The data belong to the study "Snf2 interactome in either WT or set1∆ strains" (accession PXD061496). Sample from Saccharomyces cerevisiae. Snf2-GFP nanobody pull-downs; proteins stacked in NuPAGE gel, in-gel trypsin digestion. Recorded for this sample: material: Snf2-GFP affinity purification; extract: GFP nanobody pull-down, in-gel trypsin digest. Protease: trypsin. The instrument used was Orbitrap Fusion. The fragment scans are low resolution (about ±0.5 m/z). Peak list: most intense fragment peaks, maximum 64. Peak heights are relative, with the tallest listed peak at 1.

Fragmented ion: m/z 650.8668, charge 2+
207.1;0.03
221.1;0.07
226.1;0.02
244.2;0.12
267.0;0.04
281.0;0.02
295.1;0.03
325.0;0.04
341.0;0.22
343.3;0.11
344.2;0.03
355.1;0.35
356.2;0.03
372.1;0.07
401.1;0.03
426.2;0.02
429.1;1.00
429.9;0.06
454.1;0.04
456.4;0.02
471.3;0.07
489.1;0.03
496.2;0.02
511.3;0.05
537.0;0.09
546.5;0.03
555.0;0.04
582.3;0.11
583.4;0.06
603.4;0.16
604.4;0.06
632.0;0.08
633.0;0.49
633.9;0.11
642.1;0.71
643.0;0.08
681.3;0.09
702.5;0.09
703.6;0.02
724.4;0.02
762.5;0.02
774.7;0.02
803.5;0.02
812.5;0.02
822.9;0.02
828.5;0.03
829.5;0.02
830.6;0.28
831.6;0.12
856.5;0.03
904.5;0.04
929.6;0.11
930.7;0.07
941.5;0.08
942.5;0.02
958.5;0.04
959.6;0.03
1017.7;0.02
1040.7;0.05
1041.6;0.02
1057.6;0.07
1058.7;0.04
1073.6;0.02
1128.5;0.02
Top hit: (+57.02)-QGEVGAVFIVPK
Conf.: 50%
Other possibilities: QGE(+57.02)VGAVFIVPK (25%)
Localization is not certain.
Interpreted peaks (best match): 226.1 b2-NH3; 244.2 y2; 343.3 y3; 355.1 b3-NH3; 356.2 b3-NH3 isotope; 372.1 b3; 456.4 y4; 471.3 b4; 511.3 b5-NH3; 582.3 b6-NH3; 603.4 y5; 604.4 y5 isotope; 642.1 precursor-H2O^2; 681.3 b7-NH3; 702.5 y6; 703.6 y6 isotope; 812.5 y8-H2O; 828.5 b8-NH3; 829.5 b8-NH3 isotope; 830.6 y8; 831.6 y8 isotope; 929.6 y9; 930.7 y9 isotope; 941.5 b9-NH3; 942.5 b9-NH3 isotope; 958.5 b9; 959.6 b9 isotope; 1057.6 b10